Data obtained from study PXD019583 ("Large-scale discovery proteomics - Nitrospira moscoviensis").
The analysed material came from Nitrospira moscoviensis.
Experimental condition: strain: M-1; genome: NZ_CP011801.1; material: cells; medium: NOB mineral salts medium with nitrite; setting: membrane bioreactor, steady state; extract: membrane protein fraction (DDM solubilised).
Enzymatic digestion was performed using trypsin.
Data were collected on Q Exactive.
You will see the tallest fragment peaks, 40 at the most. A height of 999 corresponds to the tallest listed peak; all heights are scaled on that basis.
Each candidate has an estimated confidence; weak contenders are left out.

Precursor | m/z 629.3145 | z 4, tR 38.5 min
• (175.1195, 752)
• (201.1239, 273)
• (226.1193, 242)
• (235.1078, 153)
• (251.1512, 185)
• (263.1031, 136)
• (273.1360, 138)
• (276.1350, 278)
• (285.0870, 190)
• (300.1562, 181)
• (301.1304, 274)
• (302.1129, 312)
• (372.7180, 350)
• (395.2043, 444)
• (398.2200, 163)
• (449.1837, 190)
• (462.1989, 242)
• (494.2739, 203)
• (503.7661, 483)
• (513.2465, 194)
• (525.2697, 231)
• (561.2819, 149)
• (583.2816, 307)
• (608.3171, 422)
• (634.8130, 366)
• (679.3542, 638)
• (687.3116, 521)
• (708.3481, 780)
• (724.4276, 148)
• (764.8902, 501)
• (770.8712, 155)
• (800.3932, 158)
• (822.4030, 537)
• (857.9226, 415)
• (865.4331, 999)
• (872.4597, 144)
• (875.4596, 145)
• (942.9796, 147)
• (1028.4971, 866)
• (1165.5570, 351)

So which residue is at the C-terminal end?
Arginine, symbol R.

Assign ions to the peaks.
  175.12 y1
  226.12 int. PAG
  235.11 int. FD-28
  251.15 int. HI
  263.10 int. FD
  273.14 int. YH-28
  276.14 b2
  300.16 int. LAD
  301.13 int. YH
  372.72 y5^2
  462.20 b4
  503.77 y7^2
  525.27 int. PAGLAD
  561.28 y8^2
  634.81 y9^2
  687.31 b7
  708.35 y10^2
  764.89 y11^2
  800.39 b8
  822.40 y12^2
  857.92 y13^2
  942.98 y15^2

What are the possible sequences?
FQGEPAGLADIFFDFDRYHIR
Posterior probability: 0.99

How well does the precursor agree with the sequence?
The theoretical m/z is 629.3105, which gives an error of +6.4 ppm.